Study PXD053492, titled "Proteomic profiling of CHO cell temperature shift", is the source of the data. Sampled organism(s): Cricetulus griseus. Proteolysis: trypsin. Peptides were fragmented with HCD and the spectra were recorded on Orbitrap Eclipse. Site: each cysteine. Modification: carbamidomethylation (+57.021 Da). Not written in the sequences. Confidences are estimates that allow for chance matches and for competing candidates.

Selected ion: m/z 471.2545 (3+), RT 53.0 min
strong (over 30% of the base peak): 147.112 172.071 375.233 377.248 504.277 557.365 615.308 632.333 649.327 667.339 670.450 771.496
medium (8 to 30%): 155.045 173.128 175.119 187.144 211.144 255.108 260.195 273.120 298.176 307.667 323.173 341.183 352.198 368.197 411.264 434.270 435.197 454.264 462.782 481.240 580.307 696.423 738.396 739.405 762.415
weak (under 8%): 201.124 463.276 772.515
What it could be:
- TLHEVSLQESIR (confidence 0.99)
Modified residues: none; Formula: C60H102N18O21; Theoretical neutral mass: 1410.7467 Da; Mass error: -3.6 ppm; Intensity explained: 40%; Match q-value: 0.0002; Observed mass: 1410.742 Da
Peak assignments: 175.119 y1, 187.144 a2, 307.667 y5-18^2+, 352.198 b3, 375.233 y3, 481.240 b4, 504.277 y4, 580.307 b5, 615.308 y5-17, 632.333 y5, 649.327 b6-18, 667.339 b6, 762.415 b7-18